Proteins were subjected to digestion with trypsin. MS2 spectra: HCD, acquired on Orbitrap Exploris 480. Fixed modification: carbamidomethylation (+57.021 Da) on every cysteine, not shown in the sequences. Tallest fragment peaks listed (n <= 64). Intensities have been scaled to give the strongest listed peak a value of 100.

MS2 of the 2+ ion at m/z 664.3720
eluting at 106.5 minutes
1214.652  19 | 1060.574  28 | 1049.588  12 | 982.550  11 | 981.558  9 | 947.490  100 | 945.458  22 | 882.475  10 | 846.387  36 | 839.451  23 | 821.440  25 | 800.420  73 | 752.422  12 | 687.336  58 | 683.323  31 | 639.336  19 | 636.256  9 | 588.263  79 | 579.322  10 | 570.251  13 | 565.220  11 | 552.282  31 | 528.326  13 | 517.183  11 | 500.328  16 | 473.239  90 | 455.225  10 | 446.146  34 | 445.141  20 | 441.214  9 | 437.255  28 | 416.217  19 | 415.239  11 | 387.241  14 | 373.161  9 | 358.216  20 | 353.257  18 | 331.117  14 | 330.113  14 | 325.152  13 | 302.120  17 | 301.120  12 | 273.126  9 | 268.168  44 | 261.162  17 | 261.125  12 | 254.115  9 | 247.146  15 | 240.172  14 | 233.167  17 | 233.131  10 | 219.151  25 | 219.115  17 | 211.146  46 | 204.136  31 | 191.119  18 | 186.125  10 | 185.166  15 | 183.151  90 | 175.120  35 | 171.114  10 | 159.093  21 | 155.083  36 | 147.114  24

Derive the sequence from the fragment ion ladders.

Precursor (2+) at m/z 664.3720: neutral mass 1326.729 Da.

Here is the y series, read from the C-terminus and starting from water plus a proton (19.018):
y1 147.114: +128.096 = K
y2 204.136: +57.022 = G
y4 416.217: +212.081 = perhaps D + P (order unknown)
y5 473.239: +57.022 = G
y6 588.263: +115.024 = D
y7 687.336: +99.073 = V
y8 800.420: +113.084 = L/I
y9 947.490: +147.070 = F
y10 1060.574: +113.084 = L/I
y12 1214.652: +154.078 = perhaps G + P (order unknown)
What is left from the last y ion to MH+: 113.08 = L/I

b series, reading in from the N-terminus, initial value a proton (1.007):
b2 171.114: +170.107 = perhaps A + V, or G + L/I (order unknown)
b3 268.168: +97.054 = P
b5 528.326: +260.158 = perhaps F + L/I (order unknown)

Joining the ladders at b 171.114 and y 1214.652: 57.02 = G

These steps get as far as LGPLFLVDG{212.081}GK, leaving the gaps open. Mass does not tell L from I, so L stands for either.

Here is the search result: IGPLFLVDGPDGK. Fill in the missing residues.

212.081: PD, 212.080 by calculation
The whole peptide comes to 1326.718 Da, against 1326.729 measured.

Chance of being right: 0.99
Fragment annotation:
947.490  y9
473.239  y5
183.151  PL-28 internal
588.263  y6
800.420  y8
687.336  y7
211.146  PL internal
268.168  b3
155.083  GP internal
204.136  y2
1060.574  y10
147.114  y1
358.216  PLF internal
416.217  y4
1214.652  y12
261.162  LF internal
233.167  LF-28 internal
500.328  a5
240.172  a3
570.251  y6-18
528.326  b5
415.239  GPLF internal
171.114  b2
455.225  y5-18
579.322  y11^2
186.125  y2-18
Further peaks fit a co-eluting peptide: IVSMHALSPIVYMNYVR [z=3] - y1 175.120, y3 437.255, b6 639.336, b7 752.422, b8 839.451, b10 1049.588